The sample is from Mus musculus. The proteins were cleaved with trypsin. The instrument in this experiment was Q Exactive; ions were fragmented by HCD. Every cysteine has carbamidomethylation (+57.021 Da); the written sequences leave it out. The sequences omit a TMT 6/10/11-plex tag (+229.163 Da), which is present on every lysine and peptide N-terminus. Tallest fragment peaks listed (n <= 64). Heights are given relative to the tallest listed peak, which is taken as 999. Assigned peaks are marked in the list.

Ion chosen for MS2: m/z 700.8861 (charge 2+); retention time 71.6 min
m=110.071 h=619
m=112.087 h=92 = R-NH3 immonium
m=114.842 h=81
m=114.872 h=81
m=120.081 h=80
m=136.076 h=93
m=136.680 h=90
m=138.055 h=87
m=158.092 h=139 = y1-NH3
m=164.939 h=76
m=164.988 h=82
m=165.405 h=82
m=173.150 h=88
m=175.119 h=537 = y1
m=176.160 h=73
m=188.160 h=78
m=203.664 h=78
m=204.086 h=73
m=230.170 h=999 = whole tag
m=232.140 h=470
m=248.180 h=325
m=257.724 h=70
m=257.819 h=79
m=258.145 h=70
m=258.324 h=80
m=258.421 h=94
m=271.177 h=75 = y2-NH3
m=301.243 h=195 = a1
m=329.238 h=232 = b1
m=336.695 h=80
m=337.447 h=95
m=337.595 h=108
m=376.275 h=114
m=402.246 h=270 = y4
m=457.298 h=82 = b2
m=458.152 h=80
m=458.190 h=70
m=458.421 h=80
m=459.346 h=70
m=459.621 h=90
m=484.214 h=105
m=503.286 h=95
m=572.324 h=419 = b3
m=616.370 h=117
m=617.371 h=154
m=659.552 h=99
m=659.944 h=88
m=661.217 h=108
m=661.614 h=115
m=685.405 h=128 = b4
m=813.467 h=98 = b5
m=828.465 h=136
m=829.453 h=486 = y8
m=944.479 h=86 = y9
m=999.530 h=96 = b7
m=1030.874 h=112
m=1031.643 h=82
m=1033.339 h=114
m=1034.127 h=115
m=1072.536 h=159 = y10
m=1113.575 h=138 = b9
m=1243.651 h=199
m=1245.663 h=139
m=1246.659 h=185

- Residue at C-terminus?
  Arginine (R)

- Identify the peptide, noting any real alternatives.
  VQDLQGEGGIR [very high, 99%]

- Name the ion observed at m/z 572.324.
  You are looking at b3 at m/z 572.324, which corresponds to the first 3 residues (VQD), charge 1+.

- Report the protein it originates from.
  Zinc finger protein Helios (Ikzf2, P81183), residues 96 to 106.